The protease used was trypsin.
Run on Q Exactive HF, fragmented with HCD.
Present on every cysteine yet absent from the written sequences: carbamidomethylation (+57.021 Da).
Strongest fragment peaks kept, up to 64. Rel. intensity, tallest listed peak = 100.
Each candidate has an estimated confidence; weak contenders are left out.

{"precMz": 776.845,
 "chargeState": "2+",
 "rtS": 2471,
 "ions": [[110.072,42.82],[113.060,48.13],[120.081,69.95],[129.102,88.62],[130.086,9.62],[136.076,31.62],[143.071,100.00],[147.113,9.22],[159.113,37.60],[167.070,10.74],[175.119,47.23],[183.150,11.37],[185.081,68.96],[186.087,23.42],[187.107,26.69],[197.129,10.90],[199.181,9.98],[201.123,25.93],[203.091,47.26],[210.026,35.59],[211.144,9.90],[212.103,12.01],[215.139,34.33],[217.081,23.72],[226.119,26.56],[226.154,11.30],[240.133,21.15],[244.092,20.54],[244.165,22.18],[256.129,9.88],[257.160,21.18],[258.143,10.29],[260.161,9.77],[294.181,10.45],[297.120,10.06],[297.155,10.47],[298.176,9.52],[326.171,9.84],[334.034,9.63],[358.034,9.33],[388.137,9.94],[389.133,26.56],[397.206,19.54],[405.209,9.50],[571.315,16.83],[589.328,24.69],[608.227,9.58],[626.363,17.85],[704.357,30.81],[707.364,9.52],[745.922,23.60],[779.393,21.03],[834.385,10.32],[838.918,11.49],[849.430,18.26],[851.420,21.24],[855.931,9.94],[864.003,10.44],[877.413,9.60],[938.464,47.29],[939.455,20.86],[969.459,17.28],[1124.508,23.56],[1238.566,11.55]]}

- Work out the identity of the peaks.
  175.12 -> y1 +R, 405.21 -> y3 +TE, 589.33 -> y5 +AL, 704.36 -> y6 +D, 851.42 -> y7 +F, 938.46 -> y8 +S, 1238.57 -> y11 +NGE, 186.09 -> b2 +AN, 571.32 -> y5-H2O, 297.12 -> b3-H2O, 120.08 -> imm. F

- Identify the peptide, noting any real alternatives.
  ANENGESFDALTER, probability 0.99

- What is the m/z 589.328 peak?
  It is y5 at m/z 589.328: the last 5 residues (ALTER), charge 1+.

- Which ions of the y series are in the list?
  y1, y3, y5, y6, y7, y8 and y11.

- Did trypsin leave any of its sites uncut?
  It has none.

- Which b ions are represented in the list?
  b2.